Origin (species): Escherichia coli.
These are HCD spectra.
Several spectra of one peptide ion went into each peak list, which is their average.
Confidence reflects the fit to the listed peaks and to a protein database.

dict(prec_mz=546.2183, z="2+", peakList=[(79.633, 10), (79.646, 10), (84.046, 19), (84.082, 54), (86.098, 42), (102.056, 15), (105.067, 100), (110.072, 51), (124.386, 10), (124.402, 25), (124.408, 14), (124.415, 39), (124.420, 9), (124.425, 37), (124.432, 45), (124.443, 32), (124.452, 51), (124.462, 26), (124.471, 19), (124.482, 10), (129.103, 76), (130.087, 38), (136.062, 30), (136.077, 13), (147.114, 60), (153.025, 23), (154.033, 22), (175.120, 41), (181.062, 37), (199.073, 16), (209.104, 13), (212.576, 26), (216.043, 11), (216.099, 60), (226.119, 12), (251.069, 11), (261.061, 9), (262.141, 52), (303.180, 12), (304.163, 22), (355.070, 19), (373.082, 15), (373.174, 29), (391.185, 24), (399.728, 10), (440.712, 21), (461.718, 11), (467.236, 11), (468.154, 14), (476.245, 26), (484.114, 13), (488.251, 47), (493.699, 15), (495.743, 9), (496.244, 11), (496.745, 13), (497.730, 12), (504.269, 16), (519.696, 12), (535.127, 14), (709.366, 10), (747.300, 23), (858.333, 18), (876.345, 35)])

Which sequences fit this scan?
SQEY[+79.9663]IEDK, almost certain

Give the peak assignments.
129.103 -> y1-18; 147.114 -> y1; 216.099 -> b2; 84.082 -> imm(K-17); 262.141 -> y2; 86.098 -> imm(L/I); 130.087 -> y1-17; 876.345 -> y6; 373.174 -> y3-18; 391.185 -> y3; 747.300 -> y5; 84.046 -> imm(E-18); 858.333 -> y6-18; 504.269 -> y4; 199.073 -> b2-17; 493.699 -> y7-18^2; 102.056 -> imm(E); 136.077 -> imm(Y); 216.043 -> imm(Y(ph))

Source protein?
DNA translocase FtsK (ftsK, P46889), residues 2 to 9.

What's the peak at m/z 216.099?
Peak m/z 216.099 -> b2: the first 2 residues (SQ), charge 1+.